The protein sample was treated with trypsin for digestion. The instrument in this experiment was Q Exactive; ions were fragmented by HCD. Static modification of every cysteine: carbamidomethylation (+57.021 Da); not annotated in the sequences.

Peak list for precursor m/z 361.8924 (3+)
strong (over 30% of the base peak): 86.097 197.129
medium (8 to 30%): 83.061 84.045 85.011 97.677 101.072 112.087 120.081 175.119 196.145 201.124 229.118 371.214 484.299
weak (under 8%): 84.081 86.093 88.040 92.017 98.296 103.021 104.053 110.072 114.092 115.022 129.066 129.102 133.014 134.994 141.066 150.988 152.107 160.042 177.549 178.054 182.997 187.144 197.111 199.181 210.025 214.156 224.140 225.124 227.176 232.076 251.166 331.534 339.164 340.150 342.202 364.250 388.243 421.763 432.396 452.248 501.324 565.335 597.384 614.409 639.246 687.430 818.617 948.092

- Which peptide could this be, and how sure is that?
  QLDLLLGRR
P(correct): 99%
Other candidates: none in contention

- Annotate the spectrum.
  86.097 → imm(L/I)
175.119 → y1
84.045 → imm(Q-NH3)
201.124 → int. LD-CO
229.118 → int. LD
484.299 → y4-NH3
371.214 → y3-NH3
112.087 → imm(R-NH3)
101.072 → a1
421.763 → y7^2
388.243 → y3
501.324 → y4
199.181 → int. LL-CO
225.124 → b2-NH3
452.248 → b4-H2O
214.156 → a2
364.250 → y6^2
88.040 → imm(D)
597.384 → y5-NH3
342.202 → int. LDL
340.150 → b3-NH3
339.164 → b3-H2O
251.166 → y4^2
614.409 → y5
227.176 → int. LL
565.335 → b5-H2O
224.140 → b2-H2O